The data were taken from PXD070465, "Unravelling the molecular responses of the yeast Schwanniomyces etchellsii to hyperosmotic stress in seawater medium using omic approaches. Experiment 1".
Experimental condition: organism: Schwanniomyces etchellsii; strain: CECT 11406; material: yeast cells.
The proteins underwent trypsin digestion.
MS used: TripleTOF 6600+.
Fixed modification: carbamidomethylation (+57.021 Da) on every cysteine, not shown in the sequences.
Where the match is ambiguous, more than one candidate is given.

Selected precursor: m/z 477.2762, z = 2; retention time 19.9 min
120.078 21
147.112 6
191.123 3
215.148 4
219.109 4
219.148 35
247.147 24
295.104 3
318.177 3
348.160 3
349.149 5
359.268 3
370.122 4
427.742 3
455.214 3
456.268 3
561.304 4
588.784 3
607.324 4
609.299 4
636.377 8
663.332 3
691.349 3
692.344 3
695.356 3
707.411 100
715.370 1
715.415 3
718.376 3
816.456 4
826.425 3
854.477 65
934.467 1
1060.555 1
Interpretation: VFANYLVK (confidence 98%)
Elemental formula: C47H72N10O11; Calculated monoisotopic mass: 952.5382 Da; Explained intensity: 75%; Cleavages seen: 5 of 7; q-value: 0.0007; Measured neutral mass: 952.538 Da; Order not fixed by the main ion series: N4-Y5, L6-V7
Fragment assignments: y1 = 147.112 | y3 = 359.268 | y5 = 636.377 | y6 = 707.411 | y7 = 854.477 | y7^2+ = 427.742 | b2 = 247.147 | b3 = 318.177 | b6-NH3 = 691.349 | a2 = 219.148 | int. ANY = 349.149